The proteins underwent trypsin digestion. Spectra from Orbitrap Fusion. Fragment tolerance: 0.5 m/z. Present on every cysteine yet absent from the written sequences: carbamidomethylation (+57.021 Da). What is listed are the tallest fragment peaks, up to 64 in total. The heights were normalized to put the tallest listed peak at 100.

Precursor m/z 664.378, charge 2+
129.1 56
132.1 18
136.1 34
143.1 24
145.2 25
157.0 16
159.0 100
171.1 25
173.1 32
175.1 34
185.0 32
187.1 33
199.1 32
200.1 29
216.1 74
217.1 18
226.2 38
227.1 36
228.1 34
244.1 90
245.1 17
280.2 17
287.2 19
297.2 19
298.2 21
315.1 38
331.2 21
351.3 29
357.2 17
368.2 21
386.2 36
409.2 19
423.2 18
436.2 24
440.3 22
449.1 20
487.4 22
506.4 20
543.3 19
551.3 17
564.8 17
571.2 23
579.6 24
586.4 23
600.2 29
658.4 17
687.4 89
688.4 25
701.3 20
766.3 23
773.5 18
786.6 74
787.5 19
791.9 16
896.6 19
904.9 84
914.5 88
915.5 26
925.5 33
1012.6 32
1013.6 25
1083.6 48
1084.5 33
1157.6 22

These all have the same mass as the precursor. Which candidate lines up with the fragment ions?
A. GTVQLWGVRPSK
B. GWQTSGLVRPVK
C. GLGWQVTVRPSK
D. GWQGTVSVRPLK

Answer: C
Matched fragment ions of the b and y series: 5 for A, 3 for B, 11 for C and 4 for D.

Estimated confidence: 95%
Peak annotations:
mz,ion
129.1,y_1-H2O
143.1,a_2
159.0,imm W
171.1,b_2
331.2,y_3
386.2,a_4
487.4,y_4
579.6,y_10^2
586.4,y_5
687.4,y_6
688.4,y_6 M+1
786.6,y_7
787.5,y_7 M+1
896.6,y_8-H2O
914.5,y_8
915.5,y_8 M+1
1157.6,y_10